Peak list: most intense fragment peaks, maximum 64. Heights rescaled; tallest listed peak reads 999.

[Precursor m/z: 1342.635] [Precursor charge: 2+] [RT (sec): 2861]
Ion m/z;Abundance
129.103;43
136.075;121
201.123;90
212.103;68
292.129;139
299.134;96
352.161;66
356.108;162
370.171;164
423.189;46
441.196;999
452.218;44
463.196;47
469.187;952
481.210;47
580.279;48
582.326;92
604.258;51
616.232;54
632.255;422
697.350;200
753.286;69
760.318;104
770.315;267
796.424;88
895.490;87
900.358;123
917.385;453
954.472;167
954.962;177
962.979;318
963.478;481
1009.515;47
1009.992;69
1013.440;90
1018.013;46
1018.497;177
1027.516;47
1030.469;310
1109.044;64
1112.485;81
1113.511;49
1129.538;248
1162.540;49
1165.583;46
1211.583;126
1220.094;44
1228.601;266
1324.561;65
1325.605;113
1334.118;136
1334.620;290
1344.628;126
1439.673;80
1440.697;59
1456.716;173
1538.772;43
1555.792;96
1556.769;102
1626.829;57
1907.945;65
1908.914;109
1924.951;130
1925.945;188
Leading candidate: [-17.0265]-QEDIYQPNSAVLDVVIFHRDDNN - confident
Modified residues: cyclisation to pyroglutamate on the N-terminus | Elemental formula: C117H174N32O41 | Theoretical neutral mass: 2683.2514 Da | Share of listed intensity explained: 77% | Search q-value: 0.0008 | From protein: Allergen Cr-PI (LOC103514781, A0A1S4EI64) | Location: 992-1014 | Measured neutral mass: 2683.255 Da
Annotation: 136.075 immonium Y; 212.103 internal-PN; 292.129 internal-YQ; 299.134 internal-PNS; 356.108 b3; 370.171 internal-PNSA; 441.196 a4; 469.187 b4; 582.326 internal-PNSAVL; 604.258 a5; 616.232 y5-NH3; 632.255 b5; 753.286 y6-NH3; 760.318 b6; 770.315 y6; 900.358 y7-NH3; 917.385 y7; 954.472 y17-NH3²⁺; 962.979 y17²⁺; 963.478 y17²⁺ M+1; 1013.440 y8-NH3; 1018.497 y18-NH3²⁺; 1030.469 y8; 1129.538 y9; 1211.583 y10-NH3; 1228.601 y10; 1334.118 prec-NH3²⁺; 1334.620 prec-NH3²⁺ M+1; 1456.716 y12; 1538.772 y13-NH3; 1555.792 y13; 1626.829 y14; 1924.951 y17; 1925.945 y17 M+1

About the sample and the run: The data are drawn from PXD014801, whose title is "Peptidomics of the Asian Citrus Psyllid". The sample was obtained from Diaphorina citri. The workflow contained no protease digestion step. The peptides were measured on Orbitrap Fusion Lumos.